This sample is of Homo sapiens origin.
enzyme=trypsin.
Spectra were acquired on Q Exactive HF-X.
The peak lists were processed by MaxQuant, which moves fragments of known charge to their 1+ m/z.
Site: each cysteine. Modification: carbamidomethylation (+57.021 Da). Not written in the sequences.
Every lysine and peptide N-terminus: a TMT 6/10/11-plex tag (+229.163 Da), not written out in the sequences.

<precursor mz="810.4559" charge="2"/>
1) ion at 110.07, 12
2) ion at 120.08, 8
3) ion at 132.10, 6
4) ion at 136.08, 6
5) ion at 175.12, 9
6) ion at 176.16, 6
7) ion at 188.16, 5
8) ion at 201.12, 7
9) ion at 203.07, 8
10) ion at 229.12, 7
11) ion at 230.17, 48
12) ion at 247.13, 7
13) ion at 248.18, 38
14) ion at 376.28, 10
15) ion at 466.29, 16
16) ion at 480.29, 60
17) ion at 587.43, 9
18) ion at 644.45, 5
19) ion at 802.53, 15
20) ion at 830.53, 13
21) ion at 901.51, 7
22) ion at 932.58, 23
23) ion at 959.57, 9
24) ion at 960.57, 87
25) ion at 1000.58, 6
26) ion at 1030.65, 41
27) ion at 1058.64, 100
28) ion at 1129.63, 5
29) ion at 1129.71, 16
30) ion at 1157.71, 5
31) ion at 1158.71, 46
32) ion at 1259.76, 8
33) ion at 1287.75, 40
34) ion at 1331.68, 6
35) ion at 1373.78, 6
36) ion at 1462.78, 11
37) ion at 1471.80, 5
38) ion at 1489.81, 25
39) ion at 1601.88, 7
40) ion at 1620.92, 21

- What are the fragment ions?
  132.10 (y1), 247.13 (y2), 587.43 (b1), 644.45 (b2), 830.53 (b3), 959.57 (b4), 1058.64 (b5), 1157.71 (b6), 1373.78 (b8), 229.12 (y2-H2O), 802.53 (a3), 1030.65 (a5), 1129.71 (a6), 230.17 (cleaved tag)

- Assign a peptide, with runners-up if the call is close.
  KGWEVVESDL 0.99

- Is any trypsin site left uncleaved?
  Yes; the enzyme missed 1, after K1.

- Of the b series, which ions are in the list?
  b1, b2, b3, b4, b5, b6 and b8.

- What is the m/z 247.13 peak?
  m/z 247.13 = y2; the last 2 residues (DL), charge 1+.

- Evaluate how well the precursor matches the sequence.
  0.0 ppm, based on a calculated m/z of 810.4559.